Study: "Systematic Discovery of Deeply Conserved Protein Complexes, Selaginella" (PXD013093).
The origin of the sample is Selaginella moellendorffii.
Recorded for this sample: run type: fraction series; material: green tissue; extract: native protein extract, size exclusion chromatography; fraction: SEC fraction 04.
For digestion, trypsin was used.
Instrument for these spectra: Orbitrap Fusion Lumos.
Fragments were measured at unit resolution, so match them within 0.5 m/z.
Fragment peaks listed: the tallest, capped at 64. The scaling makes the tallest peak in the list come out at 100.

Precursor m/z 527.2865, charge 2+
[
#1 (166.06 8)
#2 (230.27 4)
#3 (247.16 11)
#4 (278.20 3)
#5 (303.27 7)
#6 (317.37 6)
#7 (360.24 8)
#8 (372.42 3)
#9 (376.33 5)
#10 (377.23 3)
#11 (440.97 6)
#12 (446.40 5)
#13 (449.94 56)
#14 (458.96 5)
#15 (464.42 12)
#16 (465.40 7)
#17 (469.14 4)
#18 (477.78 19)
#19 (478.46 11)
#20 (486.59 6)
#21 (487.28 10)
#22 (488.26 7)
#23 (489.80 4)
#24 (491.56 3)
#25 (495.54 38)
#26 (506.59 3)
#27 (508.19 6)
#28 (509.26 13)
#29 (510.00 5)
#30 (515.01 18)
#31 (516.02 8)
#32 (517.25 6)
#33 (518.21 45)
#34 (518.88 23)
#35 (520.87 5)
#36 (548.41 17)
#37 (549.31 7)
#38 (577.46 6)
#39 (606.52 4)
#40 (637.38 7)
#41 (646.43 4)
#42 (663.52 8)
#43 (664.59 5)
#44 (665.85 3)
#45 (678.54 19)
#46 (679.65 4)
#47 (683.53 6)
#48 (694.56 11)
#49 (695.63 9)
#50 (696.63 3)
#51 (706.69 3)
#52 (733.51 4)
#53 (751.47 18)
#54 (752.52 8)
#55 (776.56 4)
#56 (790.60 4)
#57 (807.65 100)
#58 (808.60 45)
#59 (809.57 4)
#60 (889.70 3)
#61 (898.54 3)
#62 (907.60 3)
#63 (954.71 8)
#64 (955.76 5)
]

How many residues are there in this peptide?
9 residues long.

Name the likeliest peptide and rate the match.
VM(ox)ETIFGLK, 99%

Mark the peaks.
247.16 (b2); 317.37 (y3); 376.33 (b3); 464.42 (y4); 477.78 (y8++); 518.21 (precursor-H2O++); 577.46 (y5); 678.54 (y6); 679.65 (y6 M+1); 776.56 (b7-H2O); 790.60 (y7-NH3); 807.65 (y7); 808.60 (y7 M+1); 889.70 (b8-H2O); 907.60 (b8); 954.71 (y8); 955.76 (y8 M+1)

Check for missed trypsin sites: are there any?
It has none.

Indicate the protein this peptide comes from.
Phosphotransferase (SELMODRAFT_269299, D8SWF6), residues 366 to 374 (shared; other genes: 1).